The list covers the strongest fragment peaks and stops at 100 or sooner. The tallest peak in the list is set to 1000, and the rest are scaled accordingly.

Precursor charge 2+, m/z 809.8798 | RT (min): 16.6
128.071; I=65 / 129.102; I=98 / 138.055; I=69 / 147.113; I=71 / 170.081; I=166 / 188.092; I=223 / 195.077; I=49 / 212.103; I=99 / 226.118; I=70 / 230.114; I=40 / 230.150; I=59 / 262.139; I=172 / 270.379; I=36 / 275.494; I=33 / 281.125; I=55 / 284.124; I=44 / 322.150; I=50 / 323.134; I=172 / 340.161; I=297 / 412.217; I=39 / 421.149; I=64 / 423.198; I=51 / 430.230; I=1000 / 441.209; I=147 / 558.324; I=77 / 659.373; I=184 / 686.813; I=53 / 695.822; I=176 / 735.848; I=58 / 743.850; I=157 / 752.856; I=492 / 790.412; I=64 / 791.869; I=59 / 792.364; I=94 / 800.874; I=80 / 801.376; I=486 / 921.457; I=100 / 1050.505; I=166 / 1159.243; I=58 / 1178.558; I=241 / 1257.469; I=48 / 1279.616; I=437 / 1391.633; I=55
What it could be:
#1 NPQTQEMMTKPADK (0.99)
Modifications: none; Theoretical neutral mass: 1617.7491 Da; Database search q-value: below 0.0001; From protein: Histone family protein DNA-binding protein (Pden_0405, A1AZ25); Taxon: Paracoccus denitrificans; Measured neutral mass: 1617.745 Da; Residues the ladder does not order: P11-A12
Marked peaks:
129.102: y1-18
147.113: y1
195.077: b2-17
212.103: b2
226.118: PQ internal
230.114: QT internal
230.150: TK internal
262.139: y2
284.124: PAD internal
322.150: b3-18
323.134: b3-17
340.161: b3
412.217: y4-18
423.198: b4-18
430.230: y4
441.209: b4
558.324: y5
659.373: y6
695.822: y12-17^2
743.850: y13-18^2
752.856: y13^2
790.412: y7
800.874: precursor-18^2
801.376: precursor-17^2
921.457: y8
1050.505: y9
1178.558: y10
1279.616: y11

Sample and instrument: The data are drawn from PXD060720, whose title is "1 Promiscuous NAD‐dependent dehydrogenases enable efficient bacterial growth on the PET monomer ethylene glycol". Biological source: Paracoccus denitrificans SD1. Recorded for this sample: material: cells. The enzyme used for digestion was trypsin. Data were collected with HCD fragmentation on Orbitrap Exploris 480.